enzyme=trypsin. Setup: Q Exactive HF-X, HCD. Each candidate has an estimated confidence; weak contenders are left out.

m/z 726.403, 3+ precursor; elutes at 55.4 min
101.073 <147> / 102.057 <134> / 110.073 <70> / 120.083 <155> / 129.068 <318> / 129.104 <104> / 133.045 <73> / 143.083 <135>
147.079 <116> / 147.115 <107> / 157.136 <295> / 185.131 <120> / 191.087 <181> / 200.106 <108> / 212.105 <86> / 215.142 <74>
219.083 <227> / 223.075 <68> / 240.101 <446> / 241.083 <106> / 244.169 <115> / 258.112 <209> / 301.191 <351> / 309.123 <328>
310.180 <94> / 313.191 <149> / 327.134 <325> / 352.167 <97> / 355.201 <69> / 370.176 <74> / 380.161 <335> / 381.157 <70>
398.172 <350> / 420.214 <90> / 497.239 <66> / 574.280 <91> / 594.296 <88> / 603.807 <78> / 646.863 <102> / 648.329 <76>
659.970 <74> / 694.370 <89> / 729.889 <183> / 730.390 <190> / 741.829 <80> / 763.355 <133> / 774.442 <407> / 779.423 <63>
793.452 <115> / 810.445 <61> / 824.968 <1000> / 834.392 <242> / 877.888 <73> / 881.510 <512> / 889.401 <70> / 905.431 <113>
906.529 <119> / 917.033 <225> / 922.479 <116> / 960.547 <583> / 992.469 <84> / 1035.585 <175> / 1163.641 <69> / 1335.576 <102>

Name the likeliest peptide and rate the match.
1) EQSALTVGVITRPFTFEGPK	99%

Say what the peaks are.
imm(Q): 101.07
a1: 102.06
imm(F): 120.08
y1-H2O: 129.10
y1: 147.12
internal-LT: 215.14
b2-H2O: 240.10
b2-NH3: 241.08
y2: 244.17
b2: 258.11
y3: 301.19
b3-H2O: 327.13
b4-H2O: 398.17
y11++: 646.86
y14++: 774.44
y15++: 824.97
y16++: 881.51
y17++: 917.03
y8: 922.48
y18++: 960.55
Apparently also in the isolation window: AIQLSNAFTDTEWEHFDR, 3+, precursor 727.35. Ions: b2 185.13, b3 313.19, y4 574.28, y6 889.40, y10 1335.58